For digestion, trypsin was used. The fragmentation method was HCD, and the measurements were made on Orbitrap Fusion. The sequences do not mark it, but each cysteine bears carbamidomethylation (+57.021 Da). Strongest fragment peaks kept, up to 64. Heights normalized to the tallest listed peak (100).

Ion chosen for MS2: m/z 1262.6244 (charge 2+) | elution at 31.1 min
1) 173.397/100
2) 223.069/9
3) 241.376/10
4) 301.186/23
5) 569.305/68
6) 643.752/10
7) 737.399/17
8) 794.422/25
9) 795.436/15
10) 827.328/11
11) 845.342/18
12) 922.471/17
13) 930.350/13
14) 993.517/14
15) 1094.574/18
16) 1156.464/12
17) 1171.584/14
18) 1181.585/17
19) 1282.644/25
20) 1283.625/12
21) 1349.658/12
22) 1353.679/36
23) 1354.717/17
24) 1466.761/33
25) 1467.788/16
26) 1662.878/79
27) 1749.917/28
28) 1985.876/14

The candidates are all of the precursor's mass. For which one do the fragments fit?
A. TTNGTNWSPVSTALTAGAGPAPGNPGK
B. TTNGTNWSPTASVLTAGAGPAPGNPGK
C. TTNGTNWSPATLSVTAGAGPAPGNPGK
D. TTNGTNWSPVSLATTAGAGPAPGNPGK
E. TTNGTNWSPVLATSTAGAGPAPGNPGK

E. The b and y ions that match come to 10 for A, 9 for B, 9 for C, 10 for D and 14 for E.

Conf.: confident
Marked peaks: y3 +PGK 301.186, y6 +PGN 569.305, y8 +PA 737.399, y9 +G 794.422, y11 +GA 922.471, y12 +A 993.517, y13 +T 1094.574, y14 +S 1181.585, y15 +T 1282.644, y16 +A 1353.679, y17 +L 1466.761, y19 +PV 1662.878, y20 +S 1749.917, b11 1171.584, b8-NH3 845.342